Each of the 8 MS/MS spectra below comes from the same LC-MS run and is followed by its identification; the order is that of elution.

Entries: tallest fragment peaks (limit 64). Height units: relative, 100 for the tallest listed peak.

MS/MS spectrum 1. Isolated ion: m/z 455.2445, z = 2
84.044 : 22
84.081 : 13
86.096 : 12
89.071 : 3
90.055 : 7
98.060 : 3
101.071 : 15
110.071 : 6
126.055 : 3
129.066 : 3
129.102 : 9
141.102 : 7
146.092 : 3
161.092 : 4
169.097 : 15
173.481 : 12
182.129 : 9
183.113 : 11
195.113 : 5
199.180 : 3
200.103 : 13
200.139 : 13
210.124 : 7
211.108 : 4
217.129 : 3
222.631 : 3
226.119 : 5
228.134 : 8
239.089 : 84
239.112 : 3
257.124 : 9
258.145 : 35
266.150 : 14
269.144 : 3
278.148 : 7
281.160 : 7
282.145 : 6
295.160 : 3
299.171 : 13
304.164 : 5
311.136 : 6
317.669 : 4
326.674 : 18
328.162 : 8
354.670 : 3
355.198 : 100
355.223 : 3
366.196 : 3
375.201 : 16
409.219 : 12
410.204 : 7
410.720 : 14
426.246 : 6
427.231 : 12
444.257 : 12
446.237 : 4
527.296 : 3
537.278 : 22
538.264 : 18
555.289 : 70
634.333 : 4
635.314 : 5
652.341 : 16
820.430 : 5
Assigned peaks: 90.06 [y1 +A], 161.09 [y2 +A], 258.15 [y3 +P], 355.20 [y4 +P], 228.13 [b2 +QV], 299.17 [b3 +A], 427.23 [b4 +Q], 555.29 [b5 +Q], 652.34 [b6 +P], 820.43 [b8 +PA], 210.12 [b2-H2O], 211.11 [b2-NH3], 281.16 [b3-H2O], 282.15 [b3-NH3], 409.22 [b4-H2O], 410.20 [b4-NH3], 537.28 [b5-H2O], 538.26 [b5-NH3], 634.33 [b6-H2O], 635.31 [b6-NH3], 101.07 [a1], 200.14 [a2], 527.30 [a5], 446.24 [precursor-H2O^2], 141.10 [internal PA-CO], 169.10 [internal PA], 195.11 [internal PP], 200.10 [internal AQ], 226.12 [internal QP], 257.12 [internal QQ], 266.15 [internal PPA], 328.16 [internal AQQ], 84.04 [imm. Q-NH3]
Possible peptides: {"QVAQQPPAA": 0.99}
Modified residues: none
Theoretical neutral mass: 908.4716 Da
Taxon: Homo sapiens
Measured neutral mass: 908.474 Da
Residues whose order the peaks leave open: Q1-V2

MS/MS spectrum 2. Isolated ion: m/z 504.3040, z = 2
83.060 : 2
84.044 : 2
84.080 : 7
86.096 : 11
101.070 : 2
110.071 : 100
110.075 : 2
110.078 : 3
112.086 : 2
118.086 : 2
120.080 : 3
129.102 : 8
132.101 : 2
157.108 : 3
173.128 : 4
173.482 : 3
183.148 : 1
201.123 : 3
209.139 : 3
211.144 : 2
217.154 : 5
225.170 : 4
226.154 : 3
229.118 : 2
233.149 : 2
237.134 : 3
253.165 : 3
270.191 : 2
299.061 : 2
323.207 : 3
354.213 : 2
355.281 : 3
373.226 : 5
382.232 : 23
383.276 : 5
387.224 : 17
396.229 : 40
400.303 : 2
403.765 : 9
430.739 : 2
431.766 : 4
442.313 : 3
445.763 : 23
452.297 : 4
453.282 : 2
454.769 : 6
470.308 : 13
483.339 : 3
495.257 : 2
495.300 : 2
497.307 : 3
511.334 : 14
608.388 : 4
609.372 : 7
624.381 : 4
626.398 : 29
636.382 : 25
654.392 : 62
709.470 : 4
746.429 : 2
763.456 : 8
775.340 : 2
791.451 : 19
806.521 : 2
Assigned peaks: 118.09 [y1 +V], 217.15 [y2 +V], 354.21 [y3 +H], 270.19 [b2 +RL], 383.28 [b3 +L], 470.31 [b4 +S], 654.39 [b6 +PS], 791.45 [b7 +H], 396.23 [b7^2], 445.76 [b8^2 +V], 253.17 [b2-NH3], 452.30 [b4-H2O], 453.28 [b4-NH3], 636.38 [b6-H2O], 387.22 [b7-H2O^2], 355.28 [a3], 442.31 [a4], 626.40 [a6], 763.46 [a7], 495.30 [precursor-H2O^2], 173.13 [internal LS-CO], 201.12 [internal LS], 209.14 [internal HV-CO], 237.13 [internal HV], 86.10 [imm. L/I], 110.07 [imm. H], 112.09 [imm. R-NH3]
Possible peptides: {"RLLSPSHVV": 0.99}
Modified residues: none
Theoretical neutral mass: 1006.5924 Da
Taxon: Homo sapiens
Measured neutral mass: 1006.593 Da
Residues whose order the peaks leave open: R1-L2, P5-S6

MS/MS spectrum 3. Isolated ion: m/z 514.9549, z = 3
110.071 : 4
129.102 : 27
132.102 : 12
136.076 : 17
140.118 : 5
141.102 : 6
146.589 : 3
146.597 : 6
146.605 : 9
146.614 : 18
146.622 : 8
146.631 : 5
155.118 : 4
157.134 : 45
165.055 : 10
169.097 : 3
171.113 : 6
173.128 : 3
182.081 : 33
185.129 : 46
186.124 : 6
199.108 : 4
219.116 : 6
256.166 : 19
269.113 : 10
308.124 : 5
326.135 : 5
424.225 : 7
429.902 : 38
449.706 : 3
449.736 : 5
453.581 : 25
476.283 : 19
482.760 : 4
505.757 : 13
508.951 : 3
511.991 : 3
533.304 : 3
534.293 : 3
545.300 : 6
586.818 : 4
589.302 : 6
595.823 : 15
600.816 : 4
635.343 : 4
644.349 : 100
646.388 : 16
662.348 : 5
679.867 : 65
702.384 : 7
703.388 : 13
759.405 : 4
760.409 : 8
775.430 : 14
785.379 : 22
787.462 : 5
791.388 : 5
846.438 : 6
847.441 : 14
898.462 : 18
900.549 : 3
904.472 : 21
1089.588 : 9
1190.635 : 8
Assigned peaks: 132.10 [y1 +L], 476.28 [y4 +STR], 646.39 [y6 +GL], 775.43 [y7 +E], 904.47 [y8 +E], 1089.59 [y10 +GK], 545.30 [y10^2], 1190.64 [y11 +T], 595.82 [y11^2], 644.35 [y12^2 +P], 429.90 [y12^3], 679.87 [y13^2 +A], 453.58 [y13^3], 185.13 [b2 +AL], 256.17 [b3 +A], 534.29 [b11^2], 186.12 [y3-H2O^2], 586.82 [y11-H2O^2], 635.34 [y12-H2O^2], 157.13 [a2], 508.95 [precursor-H2O^3], 141.10 [internal AP-CO], 169.10 [internal AP], 171.11 [internal GL], 199.11 [internal PT]
Possible peptides: {"ALAPTGKEEGLSTRL": 0.99}
Modified residues: none
Theoretical neutral mass: 1541.8413 Da
Taxon: Homo sapiens
Measured neutral mass: 1541.843 Da
Residues whose order the peaks leave open: A1-L2, G6-K7, G10-L11, S12-R14

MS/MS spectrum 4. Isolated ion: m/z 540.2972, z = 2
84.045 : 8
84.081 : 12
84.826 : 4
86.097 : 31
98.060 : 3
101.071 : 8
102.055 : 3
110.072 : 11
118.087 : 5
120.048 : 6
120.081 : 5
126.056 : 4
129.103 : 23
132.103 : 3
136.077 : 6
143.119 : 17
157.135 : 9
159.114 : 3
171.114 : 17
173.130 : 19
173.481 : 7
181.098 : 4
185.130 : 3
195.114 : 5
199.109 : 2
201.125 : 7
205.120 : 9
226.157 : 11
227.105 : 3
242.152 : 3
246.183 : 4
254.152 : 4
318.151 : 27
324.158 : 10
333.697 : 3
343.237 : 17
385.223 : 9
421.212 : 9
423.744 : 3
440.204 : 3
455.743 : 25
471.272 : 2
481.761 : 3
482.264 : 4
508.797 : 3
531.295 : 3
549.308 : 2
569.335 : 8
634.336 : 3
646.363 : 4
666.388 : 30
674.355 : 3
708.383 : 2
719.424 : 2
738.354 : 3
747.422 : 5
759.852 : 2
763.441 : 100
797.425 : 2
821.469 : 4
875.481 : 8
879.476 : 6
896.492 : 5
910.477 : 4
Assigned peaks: 118.09 [y1 +V], 205.12 [y2 +S], 879.48 [y7], 201.13 [b2 +TV], 471.27 [b4 +NR], 634.34 [b5 +Y], 747.42 [b6 +L], 875.48 [b7 +Q], 481.76 [b8^2 +S], 173.13 [a2], 719.42 [a6], 531.30 [precursor-H2O^2], 84.05 [imm. Q-NH3], 86.10 [imm. L/I], 101.07 [imm. Q], 136.08 [imm. Y]
Possible peptides: {"TVNRYLQSV": 0.99}
Modified residues: none
Theoretical neutral mass: 1078.5771 Da
Taxon: Homo sapiens
Measured neutral mass: 1078.580 Da
Residues whose order the peaks leave open: T1-V2, N3-R4

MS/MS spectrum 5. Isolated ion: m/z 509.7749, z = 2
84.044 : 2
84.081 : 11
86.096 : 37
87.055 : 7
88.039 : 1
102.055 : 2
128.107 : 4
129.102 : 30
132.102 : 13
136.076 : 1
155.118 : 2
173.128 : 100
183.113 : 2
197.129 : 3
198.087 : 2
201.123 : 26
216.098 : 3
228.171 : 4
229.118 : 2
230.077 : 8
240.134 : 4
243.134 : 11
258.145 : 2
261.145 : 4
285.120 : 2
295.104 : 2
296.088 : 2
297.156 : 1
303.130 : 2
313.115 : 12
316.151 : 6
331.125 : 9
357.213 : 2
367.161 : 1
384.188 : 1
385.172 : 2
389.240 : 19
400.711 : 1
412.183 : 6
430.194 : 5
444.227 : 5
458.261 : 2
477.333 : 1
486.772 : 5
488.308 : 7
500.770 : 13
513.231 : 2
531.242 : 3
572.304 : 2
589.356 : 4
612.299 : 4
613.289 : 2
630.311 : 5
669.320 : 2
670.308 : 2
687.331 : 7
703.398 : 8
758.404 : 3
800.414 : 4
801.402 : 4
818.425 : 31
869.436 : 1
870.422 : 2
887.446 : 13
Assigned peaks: 132.10 [y1 +L], 261.15 [y2 +E], 389.24 [y3 +K], 488.31 [y4 +V], 589.36 [y5 +T], 703.40 [y6 +N], 818.43 [y7 +D], 201.12 [b2 +SL], 316.15 [b3 +D], 430.19 [b4 +N], 531.24 [b5 +T], 630.31 [b6 +V], 758.40 [b7 +K], 887.45 [b8 +E], 444.23 [b8^2], 243.13 [y2-H2O], 800.41 [y7-H2O], 801.40 [y7-NH3], 400.71 [y7-H2O^2], 183.11 [b2-H2O], 412.18 [b4-H2O], 513.23 [b5-H2O], 612.30 [b6-H2O], 613.29 [b6-NH3], 869.44 [b8-H2O], 870.42 [b8-NH3], 173.13 [a2], 500.77 [precursor-H2O^2], 198.09 [internal NT-H2O], 216.10 [internal NT], 228.17 [internal VK], 229.12 [internal LD], 230.08 [internal DN], 240.13 [internal KE-H2O], 258.15 [internal KE], 313.12 [internal DNT-H2O], 331.13 [internal DNT], 357.21 [internal VKE], 458.26 [internal TVKE], 84.04 [imm. E-H2O], 84.08 [imm. K-NH3], 86.10 [imm. L/I], 87.06 [imm. N], 88.04 [imm. D], 102.06 [imm. E]
Possible peptides: {"SLDNTVKEL": 0.99}
Modified residues: none
Theoretical neutral mass: 1017.5342 Da
Taxon: Homo sapiens
Measured neutral mass: 1017.535 Da
Residues whose order the peaks leave open: S1-L2

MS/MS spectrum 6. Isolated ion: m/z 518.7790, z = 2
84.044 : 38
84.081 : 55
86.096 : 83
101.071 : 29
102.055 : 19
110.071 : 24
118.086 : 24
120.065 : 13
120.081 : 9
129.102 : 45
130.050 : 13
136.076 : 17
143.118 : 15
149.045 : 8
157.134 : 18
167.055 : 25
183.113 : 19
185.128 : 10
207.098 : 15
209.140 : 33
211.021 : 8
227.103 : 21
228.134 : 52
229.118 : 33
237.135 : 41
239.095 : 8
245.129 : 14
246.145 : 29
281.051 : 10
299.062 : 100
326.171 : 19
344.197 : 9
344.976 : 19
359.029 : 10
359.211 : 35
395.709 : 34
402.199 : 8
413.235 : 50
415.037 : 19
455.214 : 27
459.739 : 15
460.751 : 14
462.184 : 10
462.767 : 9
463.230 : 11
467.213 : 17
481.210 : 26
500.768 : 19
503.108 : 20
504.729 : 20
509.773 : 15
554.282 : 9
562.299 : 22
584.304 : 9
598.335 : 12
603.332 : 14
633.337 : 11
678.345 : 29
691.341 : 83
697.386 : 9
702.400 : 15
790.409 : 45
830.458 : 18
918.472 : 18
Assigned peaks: 120.07 [y1 +T], 207.10 [y2 +S], 678.35 [y6], 359.21 [b3 +KMV], 603.33 [b5 +PF], 702.40 [b6 +V], 830.46 [b7 +Q], 102.06 [y1-H2O], 509.77 [precursor-H2O^2], 84.04 [imm. Q-NH3], 84.08 [imm. K-NH3], 101.07 [imm. Q], 120.08 [imm. F]
Possible peptides: {"KMVPFVQST": 0.90}
Modified residues: none
Theoretical neutral mass: 1035.5423 Da
Taxon: Homo sapiens
Measured neutral mass: 1035.543 Da
Residues whose order the peaks leave open: K1-V3, P4-F5
Likely interfering peptide: HVPEVEVQV (2+), giving 118.09 [y1], 237.14 [b2], 246.15 [y2], 463.23 [b4], 562.30 [b5], 691.34 [b6], 790.41 [b7], 918.47 [b8]

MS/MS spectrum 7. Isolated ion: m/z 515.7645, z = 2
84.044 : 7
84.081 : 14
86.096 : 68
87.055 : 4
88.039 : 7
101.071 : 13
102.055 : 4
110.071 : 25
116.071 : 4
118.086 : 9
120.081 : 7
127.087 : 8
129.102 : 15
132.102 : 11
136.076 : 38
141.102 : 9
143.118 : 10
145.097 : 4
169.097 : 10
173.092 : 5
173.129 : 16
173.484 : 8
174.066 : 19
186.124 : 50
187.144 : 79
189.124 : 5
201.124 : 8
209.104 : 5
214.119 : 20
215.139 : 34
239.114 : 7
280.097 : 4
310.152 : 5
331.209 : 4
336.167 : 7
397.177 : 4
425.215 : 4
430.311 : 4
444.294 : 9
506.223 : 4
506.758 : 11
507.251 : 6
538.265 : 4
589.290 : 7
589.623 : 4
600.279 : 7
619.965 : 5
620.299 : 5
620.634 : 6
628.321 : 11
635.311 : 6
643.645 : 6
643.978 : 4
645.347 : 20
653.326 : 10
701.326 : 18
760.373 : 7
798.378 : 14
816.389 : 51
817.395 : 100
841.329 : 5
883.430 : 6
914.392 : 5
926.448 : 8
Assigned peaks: 116.07 [y1 +P], 425.22 [y4 +AHT], 653.33 [y6 +DI], 816.39 [y7 +Y], 215.14 [b2 +TL], 336.17 [y3-H2O], 635.31 [y6-H2O], 798.38 [y7-H2O], 187.14 [a2], 506.76 [precursor-H2O^2], 507.25 [precursor-NH3^2], 310.15 [internal AHT], 86.10 [imm. L/I], 88.04 [imm. D], 110.07 [imm. H], 136.08 [imm. Y]
Possible peptides: {"TLYDIAHTP": 0.99}
Modified residues: none
Theoretical neutral mass: 1029.5131 Da
Taxon: Homo sapiens
Measured neutral mass: 1029.514 Da
Residues whose order the peaks leave open: T1-L2, D4-I5, A6-T8

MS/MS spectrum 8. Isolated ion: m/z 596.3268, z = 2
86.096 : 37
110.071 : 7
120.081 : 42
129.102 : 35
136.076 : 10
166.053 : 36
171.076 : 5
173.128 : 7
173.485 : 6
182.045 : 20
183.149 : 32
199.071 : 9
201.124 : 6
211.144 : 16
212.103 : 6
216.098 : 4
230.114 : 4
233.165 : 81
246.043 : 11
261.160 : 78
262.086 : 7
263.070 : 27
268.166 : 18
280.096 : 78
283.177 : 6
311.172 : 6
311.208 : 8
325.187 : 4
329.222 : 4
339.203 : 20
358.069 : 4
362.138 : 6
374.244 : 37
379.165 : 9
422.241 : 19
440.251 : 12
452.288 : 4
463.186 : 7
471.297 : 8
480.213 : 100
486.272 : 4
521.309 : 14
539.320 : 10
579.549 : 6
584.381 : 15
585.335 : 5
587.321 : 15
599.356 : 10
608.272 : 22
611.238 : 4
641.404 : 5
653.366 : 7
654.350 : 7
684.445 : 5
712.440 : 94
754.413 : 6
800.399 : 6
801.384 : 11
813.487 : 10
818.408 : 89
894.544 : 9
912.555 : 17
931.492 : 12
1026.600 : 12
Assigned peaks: 166.05 [y1 +M[Oxidation]], 280.10 [y2 +N], 379.17 [y3 +V], 480.21 [y4 +T], 608.27 [y6 +GA], 818.41 [y8 +PI], 931.49 [y9 +L], 261.16 [b2 +FI], 374.24 [b3 +L], 471.30 [b4 +P], 584.38 [b5 +I], 641.40 [b6 +G], 712.44 [b7 +A], 813.49 [b8 +T], 912.56 [b9 +V], 1026.60 [b10 +N], 216.10 [y2-CH4SO], 262.09 [y2-H2O], 263.07 [y2-NH3], 362.14 [y3-NH3], 463.19 [y4-NH3], 754.41 [y8-CH4SO], 800.40 [y8-H2O], 801.38 [y8-NH3], 894.54 [b9-H2O], 233.17 [a2], 684.45 [a7], 587.32 [precursor-H2O^2], 173.13 [internal TV-CO], 183.15 [internal LP-CO], 201.12 [internal TV], 211.14 [internal LP], 212.10 [internal GAT-H2O], 230.11 [internal GAT], 268.17 [internal PIG], 339.20 [internal PIGA], 440.25 [internal PIGAT], 539.32 [internal PIGATV], 86.10 [imm. L/I], 120.08 [imm. F]
Possible peptides: {"FILPIGATVNM[Oxidation]": 0.99}
Modified residues: oxidation on M11
Theoretical neutral mass: 1190.6369 Da
Measured neutral mass: 1190.639 Da
Residues whose order the peaks leave open: F1-I2

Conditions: Organism: Homo sapiens. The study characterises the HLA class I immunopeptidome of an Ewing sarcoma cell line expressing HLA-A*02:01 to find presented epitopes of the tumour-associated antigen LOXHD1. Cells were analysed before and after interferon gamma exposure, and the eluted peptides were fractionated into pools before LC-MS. Conditions of this sample: run type: fraction series; strain: SK-N-MC expressing HLA-A*02:01; material: cells; health: Ewing sarcoma; treatment: interferon gamma; dose: 100 IU/mL; time: 24 h; extract: HLA class I peptides (bb7.2 immunoprecipitation); fraction: 7. No digest: the peptides were measured without adding a protease. Data were collected with HCD fragmentation on Orbitrap Fusion.